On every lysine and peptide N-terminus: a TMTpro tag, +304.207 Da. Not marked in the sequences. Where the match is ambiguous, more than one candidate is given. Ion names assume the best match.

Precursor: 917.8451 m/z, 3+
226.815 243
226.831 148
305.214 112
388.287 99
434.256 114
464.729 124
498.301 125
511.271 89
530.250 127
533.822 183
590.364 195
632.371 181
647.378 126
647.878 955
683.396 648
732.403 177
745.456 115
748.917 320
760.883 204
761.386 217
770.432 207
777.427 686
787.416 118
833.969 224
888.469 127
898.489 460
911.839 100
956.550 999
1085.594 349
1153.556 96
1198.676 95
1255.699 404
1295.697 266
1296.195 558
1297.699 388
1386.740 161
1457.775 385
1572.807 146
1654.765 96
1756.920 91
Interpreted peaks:
mz,ion
632.371,y6
745.456,y7
956.550,y9
1085.594,y10
1198.676,y11
1255.699,y12
1386.740,y13
1457.775,y14
1572.807,y15
1756.920,y17
434.256,b1
498.301,b3²⁺
533.822,b4²⁺
590.364,b5²⁺
647.878,b6²⁺
683.396,b7²⁺
748.917,b8²⁺
777.427,b9²⁺
833.969,b10²⁺
898.489,b11²⁺
911.839,precursor-H2O³⁺
305.214,cleaved tag
Call: EKEALDAMGIEPNIGLISSR
Assignment confidence: confident
PTMs: only the fixed ones
From protein: RNA polymerase sigma factor (rp32, Q6MI57)
Protein's organism: Bdellovibrio bacteriovorus
Neutral mass: 2750.513 Da
Order not shown by the fragments: K2-E3, P12-N13, G15-R20

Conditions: The sample is from Bdellovibrio bacteriovorus HD100. Cleaved with trypsin. For these measurements the instrument was Orbitrap Fusion Lumos.